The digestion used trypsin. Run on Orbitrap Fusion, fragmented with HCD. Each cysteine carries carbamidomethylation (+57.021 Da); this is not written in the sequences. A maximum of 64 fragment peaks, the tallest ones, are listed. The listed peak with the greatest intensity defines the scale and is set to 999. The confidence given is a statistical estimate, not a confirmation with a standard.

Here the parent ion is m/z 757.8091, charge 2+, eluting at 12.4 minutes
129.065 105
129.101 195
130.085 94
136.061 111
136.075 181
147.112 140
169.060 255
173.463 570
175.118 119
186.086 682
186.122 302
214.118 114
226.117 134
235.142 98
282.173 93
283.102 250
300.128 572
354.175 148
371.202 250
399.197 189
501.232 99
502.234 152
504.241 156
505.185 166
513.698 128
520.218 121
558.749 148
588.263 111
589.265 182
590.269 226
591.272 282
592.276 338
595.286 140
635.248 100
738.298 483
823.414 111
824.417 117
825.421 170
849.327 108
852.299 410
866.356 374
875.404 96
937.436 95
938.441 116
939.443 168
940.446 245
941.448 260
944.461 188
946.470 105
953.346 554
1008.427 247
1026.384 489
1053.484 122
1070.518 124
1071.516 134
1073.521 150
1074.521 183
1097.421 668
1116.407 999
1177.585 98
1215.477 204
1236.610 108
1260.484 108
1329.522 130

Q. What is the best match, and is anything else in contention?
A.
1. GQNVYTGCDDEEK (confidence 0.99)

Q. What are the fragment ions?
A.
mz,ion
129.101,y1-H2O
130.085,y1-NH3
136.075,immonium Y
147.112,y1
169.060,b2-NH3
186.086,b2
283.102,b3-NH3
300.128,b3
371.202,a4
399.197,b4
520.218,y4
635.248,y5
852.299,y7
953.346,y8
1116.407,y9
1215.477,y10
1329.522,y11

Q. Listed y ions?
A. y1, y4, y5, y7, y8, y9, y10 and y11.

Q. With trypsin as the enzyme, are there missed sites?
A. Count: 0.

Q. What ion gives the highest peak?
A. The signal at m/z 1116.407 is annotated y9: the last 9 residues (YTGCDDEEK), charge 1+.